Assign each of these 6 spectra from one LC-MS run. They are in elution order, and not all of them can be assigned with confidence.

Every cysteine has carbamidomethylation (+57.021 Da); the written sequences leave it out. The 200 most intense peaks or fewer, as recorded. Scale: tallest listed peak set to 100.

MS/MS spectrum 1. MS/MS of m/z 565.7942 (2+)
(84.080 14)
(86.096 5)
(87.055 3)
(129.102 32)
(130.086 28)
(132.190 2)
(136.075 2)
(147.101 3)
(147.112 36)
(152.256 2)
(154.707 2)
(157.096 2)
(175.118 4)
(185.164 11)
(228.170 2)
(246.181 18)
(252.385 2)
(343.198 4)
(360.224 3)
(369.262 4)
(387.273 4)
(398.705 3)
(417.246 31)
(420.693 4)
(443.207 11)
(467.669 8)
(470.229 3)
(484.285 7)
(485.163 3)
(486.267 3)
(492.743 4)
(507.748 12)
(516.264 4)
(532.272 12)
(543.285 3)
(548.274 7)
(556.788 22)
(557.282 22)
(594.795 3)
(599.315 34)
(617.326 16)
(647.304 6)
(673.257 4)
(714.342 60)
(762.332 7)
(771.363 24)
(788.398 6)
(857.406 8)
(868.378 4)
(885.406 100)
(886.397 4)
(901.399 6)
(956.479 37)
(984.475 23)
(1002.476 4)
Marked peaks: 84.080 K-NH3 immonium; 86.096 L/I immonium; 87.055 N immonium; 129.102 y1-H2O; 130.086 y1-NH3; 147.112 y1; 185.164 a2; 228.170 y2-H2O; 246.181 y2; 343.198 y3-NH3; 360.224 y3; 369.262 b3; 417.246 y4; 443.207 b8 2+; 484.285 b4; 492.743 b9 2+; 507.748 y9-NH3 2+; 516.264 y9 2+; 532.272 y5; 556.788 p-H2O 2+; 557.282 p-NH3 2+; 599.315 b5; 647.304 y6; 714.342 b6; 762.332 y7; 771.363 b7; 857.406 a8; 868.378 b8-NH3; 885.406 b8; 901.399 y8-NH3; 956.479 a9; 984.475 b9
Best match: VIRDDN(deam)GNVK (confident, 99%)

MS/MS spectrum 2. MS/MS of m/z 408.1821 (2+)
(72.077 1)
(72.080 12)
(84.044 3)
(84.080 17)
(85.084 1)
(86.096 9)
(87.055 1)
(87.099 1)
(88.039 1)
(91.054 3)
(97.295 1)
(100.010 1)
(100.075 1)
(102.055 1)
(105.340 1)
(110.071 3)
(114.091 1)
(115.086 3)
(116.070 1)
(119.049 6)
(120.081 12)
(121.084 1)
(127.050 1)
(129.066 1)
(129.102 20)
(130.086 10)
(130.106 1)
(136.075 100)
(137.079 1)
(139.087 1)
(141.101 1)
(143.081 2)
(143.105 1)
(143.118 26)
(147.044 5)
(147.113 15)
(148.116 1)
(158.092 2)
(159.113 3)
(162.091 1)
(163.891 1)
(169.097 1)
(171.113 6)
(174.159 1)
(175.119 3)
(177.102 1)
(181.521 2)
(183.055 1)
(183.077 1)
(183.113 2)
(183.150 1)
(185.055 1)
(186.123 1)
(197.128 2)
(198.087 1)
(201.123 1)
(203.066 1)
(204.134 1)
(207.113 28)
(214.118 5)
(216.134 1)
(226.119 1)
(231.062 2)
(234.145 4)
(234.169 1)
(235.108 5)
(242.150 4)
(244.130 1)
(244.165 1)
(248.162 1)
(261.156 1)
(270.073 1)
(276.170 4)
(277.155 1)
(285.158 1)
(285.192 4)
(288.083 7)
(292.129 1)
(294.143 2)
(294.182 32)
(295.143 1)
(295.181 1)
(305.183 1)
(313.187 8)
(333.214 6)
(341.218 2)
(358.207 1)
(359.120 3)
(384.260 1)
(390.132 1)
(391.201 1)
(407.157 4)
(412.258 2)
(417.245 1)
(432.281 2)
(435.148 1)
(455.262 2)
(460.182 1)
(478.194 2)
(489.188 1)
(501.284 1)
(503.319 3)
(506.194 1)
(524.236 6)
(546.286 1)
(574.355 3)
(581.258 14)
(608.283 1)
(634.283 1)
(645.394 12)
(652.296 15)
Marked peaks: 84.080 K-NH3 immonium; 85.084 K-NH3 immonium 13C; 88.039 D immonium; 120.081 F immonium; 121.084 F immonium 13C; 129.066 internal-AG; 129.102 y1-H2O; 130.086 y1-NH3; 130.106 y1-H2O 13C; 136.075 Y immonium; 137.079 Y immonium 13C; 147.113 y1; 148.116 y1 13C; 203.066 internal-N(deam)D-CO; 207.113 a2; 231.062 internal-N(deam)D; 235.108 b2; 276.170 y2-H2O; 277.155 y2-NH3; 288.083 internal-GN(deam)D; 292.129 b3; 294.182 y2; 359.120 internal-AGN(deam)D; 390.132 b4-NH3; 391.201 y3-H2O; 524.236 y4; 581.258 y5; 634.283 y6-H2O; 652.296 y6
Best match: YAGN(deam)DFK (confident, 98%)

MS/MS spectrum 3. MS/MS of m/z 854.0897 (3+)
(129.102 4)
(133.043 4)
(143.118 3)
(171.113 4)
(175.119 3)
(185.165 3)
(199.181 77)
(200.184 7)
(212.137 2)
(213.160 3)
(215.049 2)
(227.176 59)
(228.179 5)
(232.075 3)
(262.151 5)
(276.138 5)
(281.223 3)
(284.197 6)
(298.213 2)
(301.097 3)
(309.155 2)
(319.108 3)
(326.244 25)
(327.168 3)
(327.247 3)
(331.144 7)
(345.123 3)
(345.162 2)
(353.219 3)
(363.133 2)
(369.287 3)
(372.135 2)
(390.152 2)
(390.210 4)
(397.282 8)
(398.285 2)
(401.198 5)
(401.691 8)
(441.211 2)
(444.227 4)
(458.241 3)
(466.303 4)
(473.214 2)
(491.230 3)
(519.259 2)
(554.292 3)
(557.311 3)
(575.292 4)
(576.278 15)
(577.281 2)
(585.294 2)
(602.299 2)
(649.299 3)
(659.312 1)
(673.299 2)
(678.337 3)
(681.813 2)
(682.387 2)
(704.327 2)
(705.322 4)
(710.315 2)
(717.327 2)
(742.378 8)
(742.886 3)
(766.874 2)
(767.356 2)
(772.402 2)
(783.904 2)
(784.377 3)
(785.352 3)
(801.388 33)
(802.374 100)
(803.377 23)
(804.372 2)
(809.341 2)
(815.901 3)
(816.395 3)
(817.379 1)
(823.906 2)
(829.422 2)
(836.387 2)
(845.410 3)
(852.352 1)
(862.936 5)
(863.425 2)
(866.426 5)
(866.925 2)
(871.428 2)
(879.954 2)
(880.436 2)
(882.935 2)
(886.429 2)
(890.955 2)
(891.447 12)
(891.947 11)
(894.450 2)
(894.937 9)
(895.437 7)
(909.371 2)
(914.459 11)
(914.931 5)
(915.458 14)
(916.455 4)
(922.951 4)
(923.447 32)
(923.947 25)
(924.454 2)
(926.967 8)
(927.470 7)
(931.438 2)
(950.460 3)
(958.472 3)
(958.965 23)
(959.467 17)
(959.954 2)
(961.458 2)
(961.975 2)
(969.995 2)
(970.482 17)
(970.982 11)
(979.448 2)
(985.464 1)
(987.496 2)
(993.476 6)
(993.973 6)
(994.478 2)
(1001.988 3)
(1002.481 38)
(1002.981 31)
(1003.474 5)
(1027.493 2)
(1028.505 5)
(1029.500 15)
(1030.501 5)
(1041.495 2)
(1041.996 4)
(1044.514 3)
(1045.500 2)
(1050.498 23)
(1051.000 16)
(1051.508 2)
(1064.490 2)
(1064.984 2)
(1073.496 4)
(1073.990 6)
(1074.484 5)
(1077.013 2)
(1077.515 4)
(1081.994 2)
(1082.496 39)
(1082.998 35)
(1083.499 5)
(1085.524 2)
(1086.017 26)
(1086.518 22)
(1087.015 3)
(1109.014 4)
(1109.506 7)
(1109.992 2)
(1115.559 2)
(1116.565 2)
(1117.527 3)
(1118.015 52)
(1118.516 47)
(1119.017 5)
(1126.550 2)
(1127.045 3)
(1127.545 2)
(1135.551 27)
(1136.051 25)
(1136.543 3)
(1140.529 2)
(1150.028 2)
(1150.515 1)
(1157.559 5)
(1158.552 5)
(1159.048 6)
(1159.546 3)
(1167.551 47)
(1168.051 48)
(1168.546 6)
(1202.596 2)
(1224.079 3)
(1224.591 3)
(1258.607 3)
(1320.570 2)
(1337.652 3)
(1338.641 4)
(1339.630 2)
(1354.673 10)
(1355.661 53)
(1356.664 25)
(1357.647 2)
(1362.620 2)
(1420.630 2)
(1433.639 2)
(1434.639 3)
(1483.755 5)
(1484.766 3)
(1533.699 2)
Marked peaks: 133.043 C(cam) immonium; 143.118 internal-VA-CO; 171.113 internal-VA; 175.119 y1; 185.165 internal-IV-CO; 199.181 a2; 200.184 a2 13C; 213.160 internal-IV; 227.176 b2; 228.179 b2 13C; 232.075 internal-AC; 262.151 y2; 276.138 internal-M(ox)K; 284.197 internal-IVA; 301.097 internal-ACS-H2O; 309.155 internal-PTQ-H2O; 319.108 internal-ACS; 326.244 b3; 327.168 internal-PTQ; 327.247 b3 13C; 331.144 internal-VAC; 363.133 internal-GGTM(ox); 369.287 a4; 390.210 y3; 397.282 b4; 398.285 b4 13C; 401.691 y7 2+; 441.211 internal-PTQN; 444.227 internal-IVAC; 519.259 y4; 554.292 internal-PTQNL; 557.311 b5; 576.278 y5; 577.281 y5 13C; 678.337 y12 2+; 705.322 y6; 742.378 y13 2+; 742.886 y13 2+ 13C; 772.402 b8; 783.904 y14-CH4SO 2+; 785.352 y7-NH3; 802.374 y7; 803.377 y7 13C; 815.901 y14 2+; 816.395 y23 3+; 829.422 b9; 862.936 y16-CH4SO 2+; 866.426 y15 2+; 866.925 y15 2+ 13C; 871.428 b17-NH3 2+; 879.954 b17 2+; 886.429 y16-NH3 2+; 891.447 y17-CH4SO 2+; 891.947 y17-CH4SO 2+ 13C; 894.937 y16 2+; 895.437 y16 2+ 13C; 914.931 y17-NH3 2+; 915.458 y8; 916.455 y8 13C; 923.447 y17 2+; 923.947 y17 2+ 13C; 924.454 y17 2+ 13C2; 926.967 y18-CH4SO 2+; 927.470 y18-CH4SO 2+ 13C; 950.460 y18-NH3 2+; 958.965 y18 2+; 959.467 y18 2+ 13C; 970.482 y19-CH4SO 2+; 970.982 y19-CH4SO 2+ 13C; 993.476 y19-H2O 2+; 993.973 y19-H2O 2+ 13C; 994.478 y19-H2O 2+ 13C2; 1002.481 y19 2+; 1002.981 y19 2+ 13C; 1029.500 y9; 1030.501 y9 13C; 1050.498 y20-CH4SO 2+; 1051.000 y20-CH4SO 2+ 13C; 1051.508 y20-CH4SO 2+ 13C2; 1073.496 y20-H2O 2+; 1073.990 y20-NH3 2+; 1074.484 y20-NH3 2+ 13C; 1077.013 b21-H2O 2+; 1077.515 b11; 1082.496 y20 2+; 1082.998 y20 2+ 13C; 1083.499 y20 2+ 13C2; 1086.017 b21 2+; 1086.518 b21 2+ 13C; 1087.015 b21 2+ 13C2; 1109.014 y21-H2O 2+; 1109.506 y21-NH3 2+; 1118.015 y21 2+; 1118.516 y21 2+ 13C; 1119.017 y21 2+ 13C2; 1135.551 y22-CH4SO 2+; 1136.051 y22-CH4SO 2+ 13C; 1136.543 y22-CH4SO 2+ 13C2; 1140.529 y10-NH3; 1157.559 y10; 1158.552 y22-H2O 2+; 1159.048 y22-H2O 2+ 13C; 1159.546 y22-H2O 2+ 13C2; 1167.551 y22 2+; 1168.051 y22 2+ 13C; 1168.546 y22 2+ 13C2; 1224.079 y23 2+; 1224.591 y23 2+ 13C; 1258.607 y11; 1337.652 y12-H2O; 1338.641 y12-NH3; 1355.661 y12; 1356.664 y12 13C; 1483.755 y13; 1484.766 y13 13C
Best match: IIVACSAGGTM(ox)KPTQNLPEGQ(deam)QSR (probable, 85%) / IIVACSAGGTM(ox)KPTQNLPEGQQ(deam)SR (unlikely, 10%)
Too few site-determining ions to place the modification firmly.

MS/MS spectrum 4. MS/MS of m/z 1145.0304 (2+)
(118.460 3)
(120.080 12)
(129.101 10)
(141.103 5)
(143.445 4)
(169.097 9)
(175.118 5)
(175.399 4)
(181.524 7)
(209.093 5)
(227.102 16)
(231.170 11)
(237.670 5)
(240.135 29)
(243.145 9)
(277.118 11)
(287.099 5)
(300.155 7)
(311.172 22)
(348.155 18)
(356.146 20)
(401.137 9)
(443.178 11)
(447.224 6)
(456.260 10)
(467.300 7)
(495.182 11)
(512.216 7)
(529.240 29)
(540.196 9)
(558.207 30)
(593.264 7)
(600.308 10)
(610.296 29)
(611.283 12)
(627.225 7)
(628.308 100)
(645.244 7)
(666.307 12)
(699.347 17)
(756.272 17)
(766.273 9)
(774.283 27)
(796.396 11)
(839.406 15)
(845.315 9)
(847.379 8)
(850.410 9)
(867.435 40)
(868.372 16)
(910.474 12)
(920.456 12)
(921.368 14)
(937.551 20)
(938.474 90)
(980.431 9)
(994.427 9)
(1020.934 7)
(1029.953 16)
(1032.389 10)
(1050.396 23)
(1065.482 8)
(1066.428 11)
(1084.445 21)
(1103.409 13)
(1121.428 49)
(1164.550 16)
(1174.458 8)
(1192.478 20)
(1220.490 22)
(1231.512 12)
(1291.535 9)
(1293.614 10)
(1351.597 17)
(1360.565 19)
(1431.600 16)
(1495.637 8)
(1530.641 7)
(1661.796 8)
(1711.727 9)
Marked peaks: 120.080 F immonium; 231.170 y2; 240.135 internal-PAA; 287.099 b3; 300.155 internal-EAV; 311.172 internal-PAAA; 348.155 internal-FEA; 356.146 internal-PEE; 401.137 b4; 443.178 internal-PEES; 447.224 internal-FEAV; 456.260 internal-NNKV; 512.216 b5-NH3; 529.240 b5; 558.207 internal-PEESD; 600.308 a6; 610.296 b6-H2O; 611.283 b6-NH3; 628.308 b6; 796.396 b8; 847.379 b17-H2O 2+; 850.410 b9-NH3; 867.435 b9; 910.474 a10; 920.456 b10-H2O; 938.474 b10; 994.427 b19 2+; 1020.934 b20-H2O 2+; 1029.953 b20 2+; 1164.550 b12; 1293.614 b13; 1351.597 y12; 1711.727 b17
Best match: GN(deam)NNKVPAAAPEESDSEFEAVI (possible, 50%) / GNN(deam)NKVPAAAPEESDSEFEAVI (possible, 45%)
Too few site-determining ions to place the modification firmly.

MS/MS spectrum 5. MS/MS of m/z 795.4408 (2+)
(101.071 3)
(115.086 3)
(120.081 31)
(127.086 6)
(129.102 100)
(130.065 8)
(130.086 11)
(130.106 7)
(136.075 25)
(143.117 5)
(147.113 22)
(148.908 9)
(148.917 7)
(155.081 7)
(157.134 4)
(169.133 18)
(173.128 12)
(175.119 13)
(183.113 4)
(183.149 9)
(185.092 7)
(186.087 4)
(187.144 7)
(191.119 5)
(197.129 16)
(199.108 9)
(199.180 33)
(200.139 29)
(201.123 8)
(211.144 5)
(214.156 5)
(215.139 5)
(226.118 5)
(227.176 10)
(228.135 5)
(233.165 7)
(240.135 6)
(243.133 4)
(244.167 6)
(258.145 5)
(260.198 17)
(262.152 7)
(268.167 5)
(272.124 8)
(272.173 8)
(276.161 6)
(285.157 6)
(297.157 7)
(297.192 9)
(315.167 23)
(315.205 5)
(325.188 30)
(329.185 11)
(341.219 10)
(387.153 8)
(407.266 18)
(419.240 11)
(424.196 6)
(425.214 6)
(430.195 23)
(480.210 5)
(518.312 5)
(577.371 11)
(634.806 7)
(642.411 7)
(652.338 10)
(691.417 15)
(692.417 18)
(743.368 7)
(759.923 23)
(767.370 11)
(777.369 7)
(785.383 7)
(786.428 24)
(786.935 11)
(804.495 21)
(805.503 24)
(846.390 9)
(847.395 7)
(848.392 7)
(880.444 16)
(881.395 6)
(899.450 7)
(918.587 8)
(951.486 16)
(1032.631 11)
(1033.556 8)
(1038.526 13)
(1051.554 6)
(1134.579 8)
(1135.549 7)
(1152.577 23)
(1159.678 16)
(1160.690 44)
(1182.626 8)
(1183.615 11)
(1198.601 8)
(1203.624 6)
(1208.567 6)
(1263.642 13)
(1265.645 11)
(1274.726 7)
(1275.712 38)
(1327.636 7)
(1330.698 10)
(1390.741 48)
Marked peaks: 120.081 F immonium; 129.102 y1-H2O; 130.086 y1-NH3; 130.106 y1-H2O 13C; 147.113 y1; 183.113 b2-NH3; 200.139 b2; 260.198 y2; 285.157 internal-ING; 297.157 b3-H2O; 315.167 b3; 341.219 internal-NII; 407.266 y3; 430.195 b4; 577.371 y5; 691.417 y6; 692.417 y6 13C; 767.370 b8-H2O; 785.383 b8; 786.428 p-NH3 2+; 786.935 p-NH3 2+ 13C; 804.495 y7; 805.503 y7 13C; 880.444 b9-H2O; 1159.678 y11; 1160.690 y11 13C; 1182.626 b12; 1274.726 y12
Best match: AKDN(deam)GANIINGLFLK via the M+1 peak (probable, 90%)

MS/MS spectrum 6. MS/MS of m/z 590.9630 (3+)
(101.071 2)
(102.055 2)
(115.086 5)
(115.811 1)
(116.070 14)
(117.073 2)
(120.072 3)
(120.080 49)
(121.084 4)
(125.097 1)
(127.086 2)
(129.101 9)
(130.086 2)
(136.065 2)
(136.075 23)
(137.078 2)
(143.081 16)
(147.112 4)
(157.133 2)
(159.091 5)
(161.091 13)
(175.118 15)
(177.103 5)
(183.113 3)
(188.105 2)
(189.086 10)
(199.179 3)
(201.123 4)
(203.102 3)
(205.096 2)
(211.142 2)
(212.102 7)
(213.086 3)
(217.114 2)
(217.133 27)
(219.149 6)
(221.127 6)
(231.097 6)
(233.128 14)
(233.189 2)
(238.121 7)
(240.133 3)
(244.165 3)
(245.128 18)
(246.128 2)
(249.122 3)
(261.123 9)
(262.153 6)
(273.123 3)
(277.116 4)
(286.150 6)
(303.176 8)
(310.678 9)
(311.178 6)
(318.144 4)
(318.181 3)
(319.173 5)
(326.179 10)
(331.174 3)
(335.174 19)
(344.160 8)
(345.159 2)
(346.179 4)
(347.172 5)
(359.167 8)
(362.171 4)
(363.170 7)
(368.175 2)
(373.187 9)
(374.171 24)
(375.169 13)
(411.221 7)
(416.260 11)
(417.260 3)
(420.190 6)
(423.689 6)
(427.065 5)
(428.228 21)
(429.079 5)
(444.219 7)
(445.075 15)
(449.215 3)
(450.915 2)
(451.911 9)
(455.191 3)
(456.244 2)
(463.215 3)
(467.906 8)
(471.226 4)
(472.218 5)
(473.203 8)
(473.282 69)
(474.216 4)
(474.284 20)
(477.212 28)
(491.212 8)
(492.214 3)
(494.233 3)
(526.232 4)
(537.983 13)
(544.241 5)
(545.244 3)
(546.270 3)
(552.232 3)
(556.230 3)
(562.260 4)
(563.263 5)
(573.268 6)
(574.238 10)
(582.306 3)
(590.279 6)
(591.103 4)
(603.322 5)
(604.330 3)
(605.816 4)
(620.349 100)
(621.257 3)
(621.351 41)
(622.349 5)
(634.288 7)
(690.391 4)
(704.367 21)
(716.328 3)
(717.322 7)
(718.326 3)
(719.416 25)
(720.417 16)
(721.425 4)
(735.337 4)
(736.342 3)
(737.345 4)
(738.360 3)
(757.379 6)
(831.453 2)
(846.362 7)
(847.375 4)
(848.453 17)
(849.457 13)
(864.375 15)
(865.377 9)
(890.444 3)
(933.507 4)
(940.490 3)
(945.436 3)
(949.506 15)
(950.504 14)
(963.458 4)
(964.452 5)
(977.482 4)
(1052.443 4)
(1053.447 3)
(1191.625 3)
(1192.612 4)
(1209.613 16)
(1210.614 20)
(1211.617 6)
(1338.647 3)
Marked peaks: 101.071 Q immonium; 102.055 E immonium; 120.080 F immonium; 121.084 F immonium 13C; 136.075 Y immonium; 137.078 Y immonium 13C; 161.091 a2; 175.118 y1; 189.086 b2; 286.150 y2-NH3; 303.176 y2; 310.678 y5 2+; 311.178 y5 2+ 13C; 318.181 internal-FGL; 344.160 internal-PYT-H2O; 362.171 internal-PYT; 374.171 internal-PFQ(deam); 416.260 y3; 417.260 y3 13C; 473.282 y4; 474.284 y4 13C; 491.212 internal-Q(deam)PYT; 492.214 internal-Q(deam)PYT 13C; 544.241 b5-H2O; 545.244 b5-H2O 13C; 590.279 internal-PYTEV; 603.322 y5-NH3; 604.330 y5-NH3 13C; 620.349 y5; 621.351 y5 13C; 622.349 y5 13C2; 634.288 internal-PFQ(deam)PY; 719.416 y6; 720.417 y6 13C; 721.425 y6 13C2; 737.345 internal-PYTEVF; 848.453 y7; 849.457 y7 13C; 949.506 y8; 950.504 y8 13C; 1052.443 b9; 1053.447 b9 13C; 1209.613 y10; 1210.614 y10 13C; 1211.617 y10 13C2
Best match: STPFQ(deam)PYTEVFGLQR (probable, 90%)

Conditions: Sample: Lathyrus oleraceus. Pea chloroplasts were lysed, and membranes were separated on discontinuous then continuous sucrose gradients. Fractions were TCA-precipitated, gel-loaded and digested in-gel with trypsin. Peptides were run by nano-LC-MS/MS on a CSH C18 column with an Orbitrap Eclipse and searched with Mascot. Enzyme: trypsin. Measurements were performed with Orbitrap Eclipse as the instrument.